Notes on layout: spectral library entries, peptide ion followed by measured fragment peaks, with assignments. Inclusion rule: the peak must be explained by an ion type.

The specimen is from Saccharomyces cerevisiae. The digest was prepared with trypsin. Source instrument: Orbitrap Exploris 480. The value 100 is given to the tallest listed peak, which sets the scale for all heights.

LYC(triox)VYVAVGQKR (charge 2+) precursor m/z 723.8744
```
1) 136.076,"24" "imm(Y)"
2) 171.115,"4" "internal VA"
3) 175.119,"12" "y1"
4) 235.145,"8" "internal VY-28"
5) 249.160,"14" "a2"
6) 263.139,"8" "internal VY"
7) 277.155,"9" "b2"
8) 303.214,"5" "y2"
9) 329.703,"7" "y6^2+"
10) 379.237,"10" "y7^2+"
11) 414.134,"8" "internal YC(triox)V"
12) 428.151,"18" "b3"
13) 460.768,"38" "y8^2+"
14) 471.269,"4" "y4-17"
15) 488.294,"45" "y4"
16) 499.219,"18" "a4"
17) 510.304,"14" "y9^2+"
18) 513.202,"3" "internal C(triox)VYV"
19) 527.216,"17" "b4"
20) 585.800,"3" "y10^2+"
21) 587.363,"28" "y5"
22) 641.377,"6" "y6-17"
23) 658.400,"100" "y6"
24) 662.289,"3" "a5"
25) 690.276,"5" "b5"
26) 757.466,"50" "y7"
27) 920.530,"70" "y8"
28) 1170.594,"4" "y10"
```
Confidence in the match: good

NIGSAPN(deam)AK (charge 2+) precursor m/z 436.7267
```
1) 129.103,"16" "y1-18"
2) 130.086,"21" "y1-17"
3) 147.112,"21" "y1"
4) 200.139,"100" "a2"
5) 218.150,"15" "y2"
6) 228.134,"11" "b2"
7) 258.147,"6" "internal IGS"
8) 284.126,"8" "internal APN(deam)"
9) 333.176,"7" "y3"
10) 430.229,"44" "y4"
11) 501.274,"5" "y5"
12) 588.303,"8" "y6"
13) 645.320,"63" "y7"
```
Confidence in the match: firm